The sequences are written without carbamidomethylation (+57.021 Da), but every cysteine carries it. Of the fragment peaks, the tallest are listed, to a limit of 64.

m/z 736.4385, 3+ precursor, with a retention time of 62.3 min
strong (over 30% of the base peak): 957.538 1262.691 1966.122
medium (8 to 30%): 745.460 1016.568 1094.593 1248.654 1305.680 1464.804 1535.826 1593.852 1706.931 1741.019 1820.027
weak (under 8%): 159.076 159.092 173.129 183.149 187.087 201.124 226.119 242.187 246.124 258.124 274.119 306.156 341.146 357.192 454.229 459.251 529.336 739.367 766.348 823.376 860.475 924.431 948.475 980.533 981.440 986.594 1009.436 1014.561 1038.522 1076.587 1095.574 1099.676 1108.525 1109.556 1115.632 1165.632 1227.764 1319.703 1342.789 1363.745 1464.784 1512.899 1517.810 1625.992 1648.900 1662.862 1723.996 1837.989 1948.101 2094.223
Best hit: LKPQDLGIDKIENKLEILK (secure)
PTMs: none
Molecular formula: C100H175N25O30
Monoisotopic mass: 2206.2937 Da
Matched intensity: 36%
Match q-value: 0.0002
From protein: Probable electron transfer flavoprotein subunit beta (CAALFM_CR09510CA, A0A1D8PTZ6)
Species: Candida albicans
Precursor neutral mass: 2206.294 Da
Fragment ions: {"242.187": "b2", "341.146": "internal-PQD", "454.229": "internal-PQDL", "980.533": "b9", "986.594": "y8", "1099.676": "y9", "1227.764": "y10", "1342.789": "y11", "1464.804": "b13", "1512.899": "y13", "1625.992": "y14", "1723.996": "y15-17", "1741.019": "y15", "1948.101": "b17", "1966.122": "y17", "2094.223": "y18"}

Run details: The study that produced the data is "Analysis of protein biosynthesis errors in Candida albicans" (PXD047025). Organism(s): Candida albicans. Recorded for this sample: strain: T0; genotype: wild type; material: cells; medium: YPD; time: exponential phase (OD 1.0-1.5). Enzyme: trypsin. Measurements were performed with Q Exactive as the instrument.